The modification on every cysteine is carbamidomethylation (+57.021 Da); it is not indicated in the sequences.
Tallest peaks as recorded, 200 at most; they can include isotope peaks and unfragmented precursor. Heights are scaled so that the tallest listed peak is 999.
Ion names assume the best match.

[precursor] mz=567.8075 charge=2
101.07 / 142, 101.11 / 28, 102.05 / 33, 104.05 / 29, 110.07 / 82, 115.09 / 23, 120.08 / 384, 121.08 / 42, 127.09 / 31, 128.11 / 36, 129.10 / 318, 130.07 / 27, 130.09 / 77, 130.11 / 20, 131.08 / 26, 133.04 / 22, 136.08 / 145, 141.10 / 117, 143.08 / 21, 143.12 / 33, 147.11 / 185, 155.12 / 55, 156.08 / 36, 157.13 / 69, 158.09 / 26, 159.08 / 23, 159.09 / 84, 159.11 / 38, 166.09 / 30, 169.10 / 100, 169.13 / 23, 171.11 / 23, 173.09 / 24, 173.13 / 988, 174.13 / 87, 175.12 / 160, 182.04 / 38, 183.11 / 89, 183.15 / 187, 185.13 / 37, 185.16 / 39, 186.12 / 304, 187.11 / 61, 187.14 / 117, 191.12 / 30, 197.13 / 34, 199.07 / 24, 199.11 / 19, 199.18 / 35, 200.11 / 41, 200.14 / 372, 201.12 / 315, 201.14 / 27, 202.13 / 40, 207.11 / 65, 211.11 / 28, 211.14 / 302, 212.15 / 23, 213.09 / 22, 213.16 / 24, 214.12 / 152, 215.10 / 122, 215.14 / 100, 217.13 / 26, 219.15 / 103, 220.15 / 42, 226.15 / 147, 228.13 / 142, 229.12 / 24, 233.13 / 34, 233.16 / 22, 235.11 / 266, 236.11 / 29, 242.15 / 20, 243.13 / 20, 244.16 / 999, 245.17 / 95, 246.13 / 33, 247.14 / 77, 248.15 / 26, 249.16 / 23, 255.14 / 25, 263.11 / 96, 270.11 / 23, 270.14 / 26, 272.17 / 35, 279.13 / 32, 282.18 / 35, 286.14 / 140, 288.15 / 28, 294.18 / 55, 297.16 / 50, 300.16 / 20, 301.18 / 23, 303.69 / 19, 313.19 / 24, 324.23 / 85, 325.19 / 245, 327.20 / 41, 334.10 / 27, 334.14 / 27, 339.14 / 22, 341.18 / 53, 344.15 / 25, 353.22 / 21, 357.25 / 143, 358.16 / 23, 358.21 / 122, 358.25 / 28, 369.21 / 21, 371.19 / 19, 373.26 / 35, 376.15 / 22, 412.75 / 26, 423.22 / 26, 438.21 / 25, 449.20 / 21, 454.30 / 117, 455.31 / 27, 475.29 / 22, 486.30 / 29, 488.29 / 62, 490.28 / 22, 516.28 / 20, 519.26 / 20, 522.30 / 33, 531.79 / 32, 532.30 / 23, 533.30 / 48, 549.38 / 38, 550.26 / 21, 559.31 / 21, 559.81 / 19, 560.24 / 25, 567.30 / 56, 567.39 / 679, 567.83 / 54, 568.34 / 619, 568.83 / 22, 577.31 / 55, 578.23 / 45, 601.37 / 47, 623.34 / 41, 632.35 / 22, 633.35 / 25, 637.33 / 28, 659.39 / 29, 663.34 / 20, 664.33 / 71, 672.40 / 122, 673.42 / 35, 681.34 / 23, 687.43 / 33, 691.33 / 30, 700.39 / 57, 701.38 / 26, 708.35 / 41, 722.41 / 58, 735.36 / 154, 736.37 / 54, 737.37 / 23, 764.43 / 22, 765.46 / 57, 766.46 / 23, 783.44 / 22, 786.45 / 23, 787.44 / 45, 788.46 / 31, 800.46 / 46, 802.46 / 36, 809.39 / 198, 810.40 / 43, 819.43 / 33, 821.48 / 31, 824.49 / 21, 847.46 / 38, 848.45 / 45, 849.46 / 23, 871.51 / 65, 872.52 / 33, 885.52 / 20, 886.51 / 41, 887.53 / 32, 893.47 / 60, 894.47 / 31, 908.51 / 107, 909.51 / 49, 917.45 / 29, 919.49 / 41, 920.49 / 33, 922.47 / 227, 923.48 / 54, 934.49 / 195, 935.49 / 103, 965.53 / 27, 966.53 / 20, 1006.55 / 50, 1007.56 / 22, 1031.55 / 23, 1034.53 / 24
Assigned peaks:
101.11  immonium K
102.05  immonium E
120.08  immonium F
121.08  immonium F iso1
129.10  y1-H2O
130.09  y1-NH3
130.11  y1-H2O iso1
147.11  y1
173.13  a2
174.13  a2 iso1
183.11  b2-H2O
201.12  b2
202.13  b2 iso1
226.15  y2-H2O
244.16  y2
245.17  y2 iso1
270.14  b3-H2O
288.15  b3
344.15  internal VDE
357.25  y3
358.16  internal DEL
358.25  y3 iso1
449.20  internal SFVD
516.28  b5-H2O
700.39  y6
701.38  y6 iso1
847.46  y7
934.49  y8
935.49  y8 iso1
Candidate: TVSFVDELPK
ID confidence: high, 99%
PTMs: none; Chemical formula: C52H83N11O17; Theoretical neutral mass: 1133.5968 Da; Mass error: +3.2 ppm; Order not fixed by the main ion series: T1-V2, V5-E7
Likely also present: NLSVVTVEFK, 2+, precursor 568.32. Ions: b2 228.13, y2 294.18, y3 423.22, y5 623.34, y6 722.41, y7 821.48, y8 908.51

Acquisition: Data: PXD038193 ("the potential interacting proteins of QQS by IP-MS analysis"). Material from Arabidopsis thaliana was analysed. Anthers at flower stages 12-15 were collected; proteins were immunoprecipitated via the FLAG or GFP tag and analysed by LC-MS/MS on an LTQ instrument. Conditions of this sample: material: anthers; time: flower stage 12-15; genotype: QQS overexpression (35S:QQS-Flag); extract: anti-FLAG immunoprecipitation. Peptides were generated by digestion with trypsin. Measured on LTQ (HCD).